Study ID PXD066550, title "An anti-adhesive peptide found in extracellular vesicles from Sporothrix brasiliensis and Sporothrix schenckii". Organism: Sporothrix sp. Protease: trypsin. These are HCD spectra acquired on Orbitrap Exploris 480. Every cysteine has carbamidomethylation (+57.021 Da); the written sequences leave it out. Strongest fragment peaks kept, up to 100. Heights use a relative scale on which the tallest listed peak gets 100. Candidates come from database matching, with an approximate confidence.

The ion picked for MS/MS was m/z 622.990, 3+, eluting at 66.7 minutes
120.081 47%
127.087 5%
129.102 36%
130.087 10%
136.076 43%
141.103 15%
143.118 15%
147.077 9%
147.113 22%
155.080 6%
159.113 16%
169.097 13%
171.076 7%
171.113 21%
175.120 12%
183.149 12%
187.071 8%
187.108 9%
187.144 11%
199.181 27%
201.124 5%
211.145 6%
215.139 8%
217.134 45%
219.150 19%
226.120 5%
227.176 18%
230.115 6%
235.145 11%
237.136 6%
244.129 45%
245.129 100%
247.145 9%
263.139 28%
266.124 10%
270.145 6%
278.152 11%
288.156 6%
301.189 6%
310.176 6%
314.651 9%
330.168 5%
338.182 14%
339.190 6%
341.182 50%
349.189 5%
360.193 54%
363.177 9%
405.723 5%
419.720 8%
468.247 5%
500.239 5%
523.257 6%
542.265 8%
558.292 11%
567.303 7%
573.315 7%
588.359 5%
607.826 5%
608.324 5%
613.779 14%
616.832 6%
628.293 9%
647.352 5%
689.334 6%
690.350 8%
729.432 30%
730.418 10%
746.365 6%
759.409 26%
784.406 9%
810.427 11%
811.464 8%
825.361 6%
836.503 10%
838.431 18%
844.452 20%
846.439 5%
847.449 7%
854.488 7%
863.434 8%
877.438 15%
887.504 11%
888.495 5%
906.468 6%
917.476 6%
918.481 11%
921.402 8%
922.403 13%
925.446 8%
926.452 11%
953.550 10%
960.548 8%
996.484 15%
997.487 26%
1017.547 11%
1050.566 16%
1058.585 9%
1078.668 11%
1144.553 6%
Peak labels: 147.113 (y1), 278.152 (y2), 349.189 (y3), 759.409 (y7), 887.504 (y8), 1050.566 (y9), 784.406 (y14^2+), 877.438 (y16^2+), 171.113 (b2), 129.102 (y1-18), 130.087 (y1-17), 143.118 (a2), 136.076 (Y immonium)
Proposed peptide: LGESDTTLYKPALEAMK
Confidence: firm
Modifications: none
Monoisotopic mass: 1865.9445 Da
Share of listed intensity explained: 18%
Cleavages seen: 9 of 16
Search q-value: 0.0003
From protein: 26S proteasome regulatory subunit RPN1 (RPN1, A0ABP0AXX7)
Order not fixed by the main ion series: S4-L8, P11-E14